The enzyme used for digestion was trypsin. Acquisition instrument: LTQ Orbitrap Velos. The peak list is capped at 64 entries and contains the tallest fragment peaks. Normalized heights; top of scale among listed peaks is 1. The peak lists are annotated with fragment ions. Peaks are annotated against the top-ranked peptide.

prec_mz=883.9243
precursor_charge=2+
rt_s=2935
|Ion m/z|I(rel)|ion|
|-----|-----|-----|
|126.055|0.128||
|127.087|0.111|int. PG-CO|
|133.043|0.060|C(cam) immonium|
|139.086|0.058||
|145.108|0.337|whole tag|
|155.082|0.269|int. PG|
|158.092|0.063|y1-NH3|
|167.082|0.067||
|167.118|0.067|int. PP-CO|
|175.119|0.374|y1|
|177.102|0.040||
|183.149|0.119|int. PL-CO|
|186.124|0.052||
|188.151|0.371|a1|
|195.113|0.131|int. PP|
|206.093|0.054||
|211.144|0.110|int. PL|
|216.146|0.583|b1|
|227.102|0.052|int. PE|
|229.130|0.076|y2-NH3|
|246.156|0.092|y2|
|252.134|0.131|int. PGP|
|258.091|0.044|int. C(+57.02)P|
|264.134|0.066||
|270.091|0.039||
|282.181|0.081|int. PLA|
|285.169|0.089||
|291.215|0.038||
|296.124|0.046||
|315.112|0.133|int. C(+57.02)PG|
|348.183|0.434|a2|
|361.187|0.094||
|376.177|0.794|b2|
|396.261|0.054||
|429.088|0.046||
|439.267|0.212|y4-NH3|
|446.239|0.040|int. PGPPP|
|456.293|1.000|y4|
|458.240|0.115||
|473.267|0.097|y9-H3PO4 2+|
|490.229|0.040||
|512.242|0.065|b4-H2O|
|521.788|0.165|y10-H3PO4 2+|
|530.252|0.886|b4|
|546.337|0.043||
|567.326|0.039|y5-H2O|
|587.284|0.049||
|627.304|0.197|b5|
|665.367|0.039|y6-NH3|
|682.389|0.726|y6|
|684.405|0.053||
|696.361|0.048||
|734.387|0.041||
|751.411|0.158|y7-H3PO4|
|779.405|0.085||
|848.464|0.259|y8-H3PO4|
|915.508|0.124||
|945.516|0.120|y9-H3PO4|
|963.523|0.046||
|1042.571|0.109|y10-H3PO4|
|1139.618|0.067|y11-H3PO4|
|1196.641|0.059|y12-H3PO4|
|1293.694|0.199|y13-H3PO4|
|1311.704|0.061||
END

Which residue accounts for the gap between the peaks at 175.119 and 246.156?
With a residue mass of 71.037, alanine (A) matches the gap of 71.037.

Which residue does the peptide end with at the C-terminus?
Arginine [R].

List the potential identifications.
(+144.10)-AC(+57.02)PGPPPPS(+79.97)PEPLAR
How sure: very strong, 99%

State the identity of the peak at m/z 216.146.
That peak, m/z 216.146, is b1: the first residue (A), charge 1+.